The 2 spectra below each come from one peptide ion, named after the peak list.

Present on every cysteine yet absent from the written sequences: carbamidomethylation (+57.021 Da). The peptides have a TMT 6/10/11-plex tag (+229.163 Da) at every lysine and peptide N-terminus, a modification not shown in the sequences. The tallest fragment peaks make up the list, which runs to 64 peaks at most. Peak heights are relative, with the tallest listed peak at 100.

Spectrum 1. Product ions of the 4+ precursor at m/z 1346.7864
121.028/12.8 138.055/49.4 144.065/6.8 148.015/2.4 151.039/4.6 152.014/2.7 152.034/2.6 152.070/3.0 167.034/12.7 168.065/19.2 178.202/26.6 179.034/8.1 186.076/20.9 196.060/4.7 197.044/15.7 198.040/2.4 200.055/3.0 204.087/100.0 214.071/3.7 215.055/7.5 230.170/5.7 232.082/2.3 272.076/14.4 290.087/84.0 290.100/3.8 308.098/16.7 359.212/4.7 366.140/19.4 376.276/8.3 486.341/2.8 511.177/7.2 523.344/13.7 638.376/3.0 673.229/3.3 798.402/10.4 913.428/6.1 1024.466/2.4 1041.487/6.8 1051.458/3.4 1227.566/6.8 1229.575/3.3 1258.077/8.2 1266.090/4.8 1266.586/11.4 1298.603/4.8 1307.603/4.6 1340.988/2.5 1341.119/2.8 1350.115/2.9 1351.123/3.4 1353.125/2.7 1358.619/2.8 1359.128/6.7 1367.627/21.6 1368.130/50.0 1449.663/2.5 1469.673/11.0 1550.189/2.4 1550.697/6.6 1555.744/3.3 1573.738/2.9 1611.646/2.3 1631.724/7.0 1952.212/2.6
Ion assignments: {"138.055": "oxonium HexNAc fragment", "144.065": "oxonium HexNAc fragment", "168.065": "oxonium HexNAc-2H2O", "186.076": "oxonium HexNAc-H2O", "204.087": "oxonium HexNAc", "230.170": "intact tag", "290.087": "oxonium NeuGc-H2O", "308.098": "oxonium NeuGc", "359.212": "b1", "366.140": "oxonium HexHexNAc", "376.276": "y1", "523.344": "y2", "638.376": "y3", "798.402": "y4", "913.428": "y5", "1024.466": "y6-NH3", "1041.487": "y6", "1227.566": "y7", "1266.090": "Y0^2", "1266.586": "Y0^2 isotope", "1298.603": "y8", "1367.627": "Y1^2", "1368.130": "Y1^2 isotope", "1550.189": "Y3^2", "1550.697": "Y3^2 isotope", "1555.744": "y11"}
Putative peptide: EGNCSAQSGLAWQDCDFK carrying about 2852 Da of N-glycan of unsettled composition, taking the precursor as the M+1 isotope peak
Est. probability: 90%
Other possibilities: none

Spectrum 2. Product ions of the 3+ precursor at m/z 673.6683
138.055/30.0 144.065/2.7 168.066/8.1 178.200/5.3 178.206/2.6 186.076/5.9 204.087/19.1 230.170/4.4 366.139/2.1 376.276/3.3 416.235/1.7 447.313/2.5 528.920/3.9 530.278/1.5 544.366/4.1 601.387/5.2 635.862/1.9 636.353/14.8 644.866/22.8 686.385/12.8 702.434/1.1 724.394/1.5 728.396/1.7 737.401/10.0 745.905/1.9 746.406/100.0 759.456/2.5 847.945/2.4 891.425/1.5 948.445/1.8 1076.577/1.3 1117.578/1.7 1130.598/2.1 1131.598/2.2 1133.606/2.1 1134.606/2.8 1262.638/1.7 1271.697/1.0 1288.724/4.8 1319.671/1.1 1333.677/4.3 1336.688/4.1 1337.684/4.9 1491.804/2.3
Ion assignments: {"138.055": "oxonium HexNAc fragment", "144.065": "oxonium HexNAc fragment", "168.066": "oxonium HexNAc-2H2O", "186.076": "oxonium HexNAc-H2O", "204.087": "oxonium HexNAc", "230.170": "intact tag", "366.139": "oxonium HexHexNAc", "376.276": "y1", "416.235": "b2", "447.313": "y2", "530.278": "b3", "544.366": "y3", "601.387": "y4", "644.866": "Y0^2", "702.434": "y5", "746.406": "Y1^2", "759.456": "y6", "847.945": "Y2^2", "1288.724": "Y0", "1491.804": "Y1"}
Putative peptide: GEN[Glycan:HexNAc2Hex2]GTGPAK
Est. probability: 90%
Other possibilities: none
Matched intensity: 72%

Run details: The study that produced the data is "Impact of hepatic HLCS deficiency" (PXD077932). Source organism: Mus musculus. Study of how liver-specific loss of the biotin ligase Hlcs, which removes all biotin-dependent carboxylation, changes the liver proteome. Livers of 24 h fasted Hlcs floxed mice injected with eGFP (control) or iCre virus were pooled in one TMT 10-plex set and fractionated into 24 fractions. Sample details: run type: fraction series; material: liver; genotype: Hlcs floxed; time: 24 h fasted; tmt mix: eGFP-injected control and iCre-injected Hlcs liver knockout; fraction: 21. Peptides were generated by digestion with trypsin. Measured on Orbitrap Fusion Lumos (HCD).